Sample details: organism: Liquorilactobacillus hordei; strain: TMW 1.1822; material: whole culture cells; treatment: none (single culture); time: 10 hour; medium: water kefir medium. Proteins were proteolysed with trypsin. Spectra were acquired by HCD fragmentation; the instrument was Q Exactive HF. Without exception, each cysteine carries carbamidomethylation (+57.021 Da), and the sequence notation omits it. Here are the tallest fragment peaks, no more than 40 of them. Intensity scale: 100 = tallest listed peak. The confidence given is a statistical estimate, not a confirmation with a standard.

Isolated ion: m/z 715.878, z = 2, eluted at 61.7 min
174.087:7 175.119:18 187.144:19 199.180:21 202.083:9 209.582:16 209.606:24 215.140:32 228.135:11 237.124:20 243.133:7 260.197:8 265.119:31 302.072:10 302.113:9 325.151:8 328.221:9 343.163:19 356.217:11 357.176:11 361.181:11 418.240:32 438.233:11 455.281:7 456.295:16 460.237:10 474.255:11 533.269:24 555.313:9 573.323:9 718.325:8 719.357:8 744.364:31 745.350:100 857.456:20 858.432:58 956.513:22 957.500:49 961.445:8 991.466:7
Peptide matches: {"ISSSVVLPDN[+0.9840]AATR": 0.90}
Calculated monoisotopic mass: 1429.7413 Da
Intensity explained: 43%
Backbone bonds with an ion: 6 of 13
Source protein: Large ribosomal subunit protein uL30 (rpmD, A0A3Q8CC62)
Residues: 31-44
Measured neutral mass: 1429.741 Da
Order taken from the database: I1-V5, P8-D9, A11-T13
Annotation: y7 = 745.350, y8 = 858.432, y9 = 957.500, y4 = 418.240, y5 = 533.269, y1 = 175.119, b5 = 474.255, b4-H2O = 357.176, b6 = 573.323, b6-H2O = 555.313